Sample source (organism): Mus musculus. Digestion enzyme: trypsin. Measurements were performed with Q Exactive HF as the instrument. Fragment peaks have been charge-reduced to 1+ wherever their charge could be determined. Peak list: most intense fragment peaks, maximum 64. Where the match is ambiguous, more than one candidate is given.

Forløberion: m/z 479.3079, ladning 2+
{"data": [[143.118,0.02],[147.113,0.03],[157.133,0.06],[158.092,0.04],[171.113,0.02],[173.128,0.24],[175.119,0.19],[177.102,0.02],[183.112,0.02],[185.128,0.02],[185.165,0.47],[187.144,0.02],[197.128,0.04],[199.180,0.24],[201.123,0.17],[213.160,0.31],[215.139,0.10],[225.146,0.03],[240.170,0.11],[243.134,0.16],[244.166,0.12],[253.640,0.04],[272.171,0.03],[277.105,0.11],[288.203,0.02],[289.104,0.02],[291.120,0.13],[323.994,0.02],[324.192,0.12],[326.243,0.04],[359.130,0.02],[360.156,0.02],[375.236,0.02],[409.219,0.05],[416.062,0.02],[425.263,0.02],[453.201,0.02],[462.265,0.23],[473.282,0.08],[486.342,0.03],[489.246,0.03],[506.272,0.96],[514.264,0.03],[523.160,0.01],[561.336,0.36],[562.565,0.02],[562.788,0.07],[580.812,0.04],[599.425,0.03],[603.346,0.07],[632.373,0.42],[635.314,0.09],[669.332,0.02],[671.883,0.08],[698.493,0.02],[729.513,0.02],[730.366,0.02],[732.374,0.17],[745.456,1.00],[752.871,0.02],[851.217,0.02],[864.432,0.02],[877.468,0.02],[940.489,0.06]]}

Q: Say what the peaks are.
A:
175.119: y_1 +R
288.203: y_2 +L
375.236: y_3 +S
462.265: y_4 +S
561.336: y_5 +V
632.373: y_6 +A
745.456: y_7 +L
213.160: b_2 +LV
326.243: b_3 +L
158.092: y_1-NH3
185.165: a_2
143.118: AV-CO internal
157.133: LA-CO internal
171.113: AV internal
173.128: SL-CO internal
183.112: SL-H2O internal
185.128: LA internal
201.123: SL internal

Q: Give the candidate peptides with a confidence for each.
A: LVLAVSSLR, probability 0.99

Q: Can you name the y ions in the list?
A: y1, y2, y3, y4, y5, y6 and y7.